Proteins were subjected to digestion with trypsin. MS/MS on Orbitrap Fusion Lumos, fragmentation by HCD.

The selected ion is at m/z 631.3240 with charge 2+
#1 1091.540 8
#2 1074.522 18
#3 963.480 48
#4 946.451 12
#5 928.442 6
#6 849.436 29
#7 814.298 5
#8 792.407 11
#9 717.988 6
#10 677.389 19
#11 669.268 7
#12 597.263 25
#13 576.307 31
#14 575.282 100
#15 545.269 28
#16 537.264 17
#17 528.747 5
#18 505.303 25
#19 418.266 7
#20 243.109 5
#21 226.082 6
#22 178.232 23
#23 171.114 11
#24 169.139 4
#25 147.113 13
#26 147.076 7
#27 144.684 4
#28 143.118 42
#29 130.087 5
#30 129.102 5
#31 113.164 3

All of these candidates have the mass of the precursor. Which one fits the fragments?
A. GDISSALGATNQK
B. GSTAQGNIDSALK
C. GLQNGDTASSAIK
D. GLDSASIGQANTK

Select C (GLQNGDTASSAIK).

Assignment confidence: 99%
Assigned peaks: 129.102 (y_1-H2O) | 130.087 (y_1-NH3) | 143.118 (a_2) | 147.113 (y_1) | 171.114 (b_2) | 243.109 (int. QN) | 418.266 (y_4) | 505.303 (y_5) | 537.264 (y_11-H2O^2+) | 677.389 (y_7) | 792.407 (y_8) | 849.436 (y_9) | 946.451 (y_10-NH3) | 963.480 (y_10) | 1074.522 (y_11-NH3) | 1091.540 (y_11)